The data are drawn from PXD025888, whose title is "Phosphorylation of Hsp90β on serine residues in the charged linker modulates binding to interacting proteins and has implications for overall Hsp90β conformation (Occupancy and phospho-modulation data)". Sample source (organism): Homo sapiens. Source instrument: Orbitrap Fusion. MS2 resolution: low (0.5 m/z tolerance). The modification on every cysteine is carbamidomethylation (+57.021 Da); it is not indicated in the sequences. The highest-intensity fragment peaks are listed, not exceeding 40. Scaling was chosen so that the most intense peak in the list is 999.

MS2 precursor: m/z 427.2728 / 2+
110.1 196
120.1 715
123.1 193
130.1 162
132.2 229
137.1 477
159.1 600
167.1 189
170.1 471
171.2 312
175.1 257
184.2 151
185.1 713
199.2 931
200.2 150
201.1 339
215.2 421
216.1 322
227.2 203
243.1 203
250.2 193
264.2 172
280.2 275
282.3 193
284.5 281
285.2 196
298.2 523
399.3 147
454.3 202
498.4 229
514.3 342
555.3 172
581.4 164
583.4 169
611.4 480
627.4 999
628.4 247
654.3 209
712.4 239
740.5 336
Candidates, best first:
1. IEIVTLR(+10) (confident, 99%)
Formula: C32[13C]6H70N6[15N]4O11; Calculated monoisotopic mass: 852.5308 Da; Mass error: +0.3 ppm; Share of listed intensity explained: 27%; Bonds covered: 6 of 6
Fragment annotation:
y1-H2O	167.1
y1	185.1
a2	215.2
b2	243.1
y2-H2O	280.2
y2	298.2
y3	399.3
y4	498.4
y5	611.4
y6	740.5